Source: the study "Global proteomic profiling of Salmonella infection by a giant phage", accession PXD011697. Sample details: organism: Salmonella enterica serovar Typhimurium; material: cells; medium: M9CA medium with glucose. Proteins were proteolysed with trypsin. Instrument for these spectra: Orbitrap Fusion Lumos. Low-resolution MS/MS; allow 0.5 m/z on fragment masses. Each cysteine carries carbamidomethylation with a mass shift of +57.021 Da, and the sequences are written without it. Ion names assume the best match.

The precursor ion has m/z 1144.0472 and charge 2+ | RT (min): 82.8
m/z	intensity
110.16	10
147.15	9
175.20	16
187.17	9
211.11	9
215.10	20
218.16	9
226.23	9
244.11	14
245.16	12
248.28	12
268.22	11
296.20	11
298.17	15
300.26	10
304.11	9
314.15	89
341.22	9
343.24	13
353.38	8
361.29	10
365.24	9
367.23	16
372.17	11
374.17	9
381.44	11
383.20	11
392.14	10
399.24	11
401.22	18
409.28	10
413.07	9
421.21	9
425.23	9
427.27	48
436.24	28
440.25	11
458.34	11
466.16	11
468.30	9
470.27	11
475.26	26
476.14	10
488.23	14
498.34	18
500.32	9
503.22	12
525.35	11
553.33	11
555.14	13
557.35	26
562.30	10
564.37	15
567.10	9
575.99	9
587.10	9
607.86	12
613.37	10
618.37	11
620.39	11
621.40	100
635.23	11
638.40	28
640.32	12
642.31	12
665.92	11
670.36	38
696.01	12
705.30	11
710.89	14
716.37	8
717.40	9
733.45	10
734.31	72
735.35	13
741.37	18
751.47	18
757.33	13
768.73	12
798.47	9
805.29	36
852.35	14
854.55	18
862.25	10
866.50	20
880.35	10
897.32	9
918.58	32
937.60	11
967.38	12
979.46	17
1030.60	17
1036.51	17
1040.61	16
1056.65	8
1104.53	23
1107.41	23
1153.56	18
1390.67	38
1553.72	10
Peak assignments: 175.20 [y1+] | 436.24 [y3+] | 564.37 [y4+] | 621.40 [y5+] | 734.31 [y6+] | 805.29 [y7+] | 918.58 [y8+] | 1104.53 [y10+] | 215.10 [b2+] | 314.15 [b3+] | 427.27 [b4+] | 498.34 [b5+] | 613.37 [b6+] | 670.36 [b7+] | 854.55 [b9+] | 1553.72 [b16+] | 716.37 [y6-H2O+] | 296.20 [b3-H2O+] | 409.28 [b4-H2O+] | 187.17 [a2+] | 399.24 [a4+] | 470.27 [a5+] | 642.31 [a7+] | 717.40 [y6-NH3+ or y13++] | 735.35 [y6+ isotope]
Rank 1: (ac)-GDVLADGPSTDLGELALGQNM(ox)R
Confidence in the match: fairly high
PTMs: acetylation on the N-terminus and oxidation on M21
Formula: C94H155N27O37S
Calculated monoisotopic mass: 2286.0798 Da
Explained intensity: 41%
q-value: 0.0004
Stretches of unproven order: G1-D2, P8-S9, T10-L12, G13-E14, N20-M21